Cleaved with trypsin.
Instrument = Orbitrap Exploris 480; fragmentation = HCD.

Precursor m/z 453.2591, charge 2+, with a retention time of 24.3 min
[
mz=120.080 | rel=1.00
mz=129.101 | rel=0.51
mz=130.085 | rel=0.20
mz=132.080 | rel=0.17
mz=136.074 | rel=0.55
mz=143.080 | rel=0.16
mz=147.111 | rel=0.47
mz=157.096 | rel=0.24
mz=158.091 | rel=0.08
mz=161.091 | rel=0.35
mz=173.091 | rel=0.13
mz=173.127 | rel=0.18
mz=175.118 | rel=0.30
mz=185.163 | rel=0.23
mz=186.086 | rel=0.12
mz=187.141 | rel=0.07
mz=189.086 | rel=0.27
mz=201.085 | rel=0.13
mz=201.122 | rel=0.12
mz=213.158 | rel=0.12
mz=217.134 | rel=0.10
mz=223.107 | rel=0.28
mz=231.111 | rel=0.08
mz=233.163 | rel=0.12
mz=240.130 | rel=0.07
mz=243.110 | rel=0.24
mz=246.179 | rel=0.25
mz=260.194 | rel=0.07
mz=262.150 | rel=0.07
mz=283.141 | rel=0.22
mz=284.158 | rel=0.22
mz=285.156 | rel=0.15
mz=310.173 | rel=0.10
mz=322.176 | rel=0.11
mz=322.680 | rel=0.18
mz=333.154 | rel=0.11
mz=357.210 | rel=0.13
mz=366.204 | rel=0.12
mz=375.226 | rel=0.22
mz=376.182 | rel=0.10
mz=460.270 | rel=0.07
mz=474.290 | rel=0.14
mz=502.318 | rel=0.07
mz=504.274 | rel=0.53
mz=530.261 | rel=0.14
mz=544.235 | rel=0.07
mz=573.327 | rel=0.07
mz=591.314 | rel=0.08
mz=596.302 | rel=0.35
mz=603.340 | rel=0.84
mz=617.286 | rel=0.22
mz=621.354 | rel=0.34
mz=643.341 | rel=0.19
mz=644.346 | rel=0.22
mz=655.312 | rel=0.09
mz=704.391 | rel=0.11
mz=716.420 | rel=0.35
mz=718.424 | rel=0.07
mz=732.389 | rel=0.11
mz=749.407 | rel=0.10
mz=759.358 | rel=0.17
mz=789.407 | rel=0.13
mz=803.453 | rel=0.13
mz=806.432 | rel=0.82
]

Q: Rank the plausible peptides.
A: VGQFVEVK [0.99]

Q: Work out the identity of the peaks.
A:
mz,ion
120.080,immonium F
129.101,a2
130.085,y1-NH3
147.111,y1
157.096,b2
158.091,int. GQ-CO
186.086,int. GQ
246.179,y2
285.156,b3
333.154,int. GQF
357.210,y3-H2O
366.204,y6-H2O++
375.226,y3
376.182,int. FVE
474.290,y4
603.340,y5-H2O
621.354,y5
732.389,y6-NH3
749.407,y6
789.407,y7-NH3
806.432,y7

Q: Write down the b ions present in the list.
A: b2 and b3.